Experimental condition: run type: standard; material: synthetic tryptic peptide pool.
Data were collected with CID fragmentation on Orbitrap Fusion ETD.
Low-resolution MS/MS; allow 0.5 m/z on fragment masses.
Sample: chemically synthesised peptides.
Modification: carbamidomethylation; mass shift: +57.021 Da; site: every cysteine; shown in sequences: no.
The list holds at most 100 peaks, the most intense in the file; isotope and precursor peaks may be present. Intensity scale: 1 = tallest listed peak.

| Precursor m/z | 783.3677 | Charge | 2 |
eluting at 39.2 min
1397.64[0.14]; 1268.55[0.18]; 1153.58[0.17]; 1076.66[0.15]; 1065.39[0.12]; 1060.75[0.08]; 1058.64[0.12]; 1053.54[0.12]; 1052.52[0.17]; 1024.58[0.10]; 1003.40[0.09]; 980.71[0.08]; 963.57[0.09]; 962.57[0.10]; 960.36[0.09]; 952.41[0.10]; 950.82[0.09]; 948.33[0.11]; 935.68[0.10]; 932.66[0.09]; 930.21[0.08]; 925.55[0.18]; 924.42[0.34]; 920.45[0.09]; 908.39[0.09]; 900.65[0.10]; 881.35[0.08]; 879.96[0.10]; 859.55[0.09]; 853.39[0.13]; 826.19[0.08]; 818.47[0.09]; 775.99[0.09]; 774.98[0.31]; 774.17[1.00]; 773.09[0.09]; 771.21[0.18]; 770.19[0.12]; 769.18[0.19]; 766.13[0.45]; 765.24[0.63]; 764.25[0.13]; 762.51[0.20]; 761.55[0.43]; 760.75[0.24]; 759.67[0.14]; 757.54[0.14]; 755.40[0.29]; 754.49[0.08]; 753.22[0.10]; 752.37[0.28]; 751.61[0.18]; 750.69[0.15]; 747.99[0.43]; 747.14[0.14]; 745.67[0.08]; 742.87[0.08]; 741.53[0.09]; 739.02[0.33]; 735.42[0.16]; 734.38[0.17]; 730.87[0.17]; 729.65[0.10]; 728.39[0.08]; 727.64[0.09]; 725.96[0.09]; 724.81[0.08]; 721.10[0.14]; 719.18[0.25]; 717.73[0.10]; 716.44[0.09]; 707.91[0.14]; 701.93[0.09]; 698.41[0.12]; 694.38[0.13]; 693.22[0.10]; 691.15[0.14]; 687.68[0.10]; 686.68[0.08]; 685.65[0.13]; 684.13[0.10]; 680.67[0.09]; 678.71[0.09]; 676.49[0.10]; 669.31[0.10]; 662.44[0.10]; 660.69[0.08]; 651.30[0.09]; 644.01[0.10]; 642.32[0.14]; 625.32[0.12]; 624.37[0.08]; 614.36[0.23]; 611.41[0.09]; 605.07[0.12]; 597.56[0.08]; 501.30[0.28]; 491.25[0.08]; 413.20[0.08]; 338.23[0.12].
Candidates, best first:
  APEDTQYFLYYR | 0.99
Modified residues: none
Formula: C74H100N16O22
Precursor mass error: +0.7 ppm
Bond coverage: 10 of 11
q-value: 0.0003
Cleavage: one end was not made by the enzyme
Fragment ions: 774.17 precursor-H2O++, 761.55 y5, 747.99 y11++, 924.42 y6, 739.02 y11-H2O++, 501.30 y3, 614.36 y4, 762.51 y5 13C, 1268.55 y9, 925.55 y6 13C, 1052.52 y7, 1153.58 y8, 1397.64 y10, 642.32 b6, 338.23 y2, 1053.54 y7 13C, 952.41 b8, 413.20 b4